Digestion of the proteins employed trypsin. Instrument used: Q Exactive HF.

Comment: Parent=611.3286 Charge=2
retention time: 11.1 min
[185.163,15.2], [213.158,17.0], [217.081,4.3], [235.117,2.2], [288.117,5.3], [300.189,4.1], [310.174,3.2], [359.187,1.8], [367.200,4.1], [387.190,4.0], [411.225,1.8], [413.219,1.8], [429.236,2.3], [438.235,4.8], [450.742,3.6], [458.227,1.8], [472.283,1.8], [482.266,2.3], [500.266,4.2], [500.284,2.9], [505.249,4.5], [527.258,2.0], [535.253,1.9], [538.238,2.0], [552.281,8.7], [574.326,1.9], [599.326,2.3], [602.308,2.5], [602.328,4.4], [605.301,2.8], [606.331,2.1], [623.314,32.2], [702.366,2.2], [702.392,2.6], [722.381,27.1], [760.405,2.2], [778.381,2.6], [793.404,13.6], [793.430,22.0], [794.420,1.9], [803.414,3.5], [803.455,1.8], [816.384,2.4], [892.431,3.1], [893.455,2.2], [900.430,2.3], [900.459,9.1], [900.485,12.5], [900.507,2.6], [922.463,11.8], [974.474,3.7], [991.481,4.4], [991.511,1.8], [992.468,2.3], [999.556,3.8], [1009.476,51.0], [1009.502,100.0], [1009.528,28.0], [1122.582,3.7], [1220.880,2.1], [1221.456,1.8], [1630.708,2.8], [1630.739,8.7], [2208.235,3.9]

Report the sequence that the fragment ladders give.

The precursor, m/z 611.3286 with charge state 2+, has neutral mass 1220.643 Da.

We read the y series from the C-terminus, starting from water plus a proton (19.018):
y2 310.174: +291.156 = maybe K + Y; order not shown
y3 367.200: +57.026 = G
y4 438.235: +71.035 = A
y5 552.281: +114.046 = N
y6 623.314: +71.033 = A
y7 722.381: +99.067 = V
y8 793.430: +71.049 = A
y9 922.463: +129.033 = E
y10 1009.502: +87.039 = S
y11 1122.582: +113.080 = L/I
Gap from the last y ion to MH+: 99.07 = V

b fragments, read from the N-terminus, starting with one proton (1.007):
b2 213.158: +212.151 = maybe L/I + V; order not shown
b3 300.189: +87.031 = S
b4 429.236: +129.047 = E
b5 500.266: +71.030 = A

Putting the steps together: VLSEAVANAG<291.156>. This is not a full sequence. L stands for leucine or isoleucine, which have the same mass.

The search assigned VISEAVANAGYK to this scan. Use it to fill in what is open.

291.156: YK, 291.158 by calculation
Whole peptide: calculated 1220.640 Da, measured 1220.643.

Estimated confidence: 99%
Ions assigned: 1009.502 [y10]; 623.314 [y6]; 722.381 [y7]; 793.430 [y8]; 213.158 [b2]; 185.163 [a2]; 922.463 [y9]; 552.281 [y5]; 288.117 [SEA internal]; 438.235 [y4]; 505.249 [y10 2+]; 602.328 [precursor-H2O 2+]; 991.481 [y10-H2O]; 217.081 [SE internal]; 500.266 [b5]; 300.189 [b3]; 367.200 [y3]; 387.190 [SEAV internal]; 1122.582 [y11]; 310.174 [y2]; 992.468 [y10-NH3]; 429.236 [b4]; 482.266 [b5-H2O]; 535.253 [y5-NH3]; 411.225 [b4-H2O]